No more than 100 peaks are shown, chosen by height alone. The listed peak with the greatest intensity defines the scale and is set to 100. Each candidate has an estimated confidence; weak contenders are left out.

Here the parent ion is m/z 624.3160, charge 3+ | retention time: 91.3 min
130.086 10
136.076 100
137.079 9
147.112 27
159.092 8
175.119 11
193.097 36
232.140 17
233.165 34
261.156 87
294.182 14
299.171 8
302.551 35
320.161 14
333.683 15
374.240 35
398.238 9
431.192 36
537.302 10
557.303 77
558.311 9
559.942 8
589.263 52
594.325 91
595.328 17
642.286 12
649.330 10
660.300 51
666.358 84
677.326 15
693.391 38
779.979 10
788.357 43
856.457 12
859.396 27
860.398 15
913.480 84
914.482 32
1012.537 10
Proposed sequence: SPFADAAQAVGYVGYIGGK
Assignment confidence: 99%
Also possible: nothing close
Molecular formula: C86H127N21O26
Intensity explained: 68%
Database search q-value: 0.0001
Protein's organism: Cajanus cajan
Precursor neutral mass: 1869.926 Da
Interpreted peaks: 130.086 y1-NH3; 136.076 imm(Y); 137.079 imm(Y)+i; 147.112 y1; 261.156 y3; 299.171 int. QAV; 320.161 int. VGY; 374.240 y4; 431.192 int. PFAD; 537.302 y5; 589.263 b6; 594.325 y6; 595.328 y6+i; 642.286 b7-H2O; 660.300 b7; 693.391 y7; 788.357 b8; 856.457 y8; 859.396 b9; 860.398 b9+i; 913.480 y9; 914.482 y9+i; 1012.537 y10

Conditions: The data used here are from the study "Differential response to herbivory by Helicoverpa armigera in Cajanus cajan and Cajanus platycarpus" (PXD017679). Organism(s): Cajanus cajan. Sample details: material: leaf. Proteolysis: trypsin. Instrument | Q Exactive HF.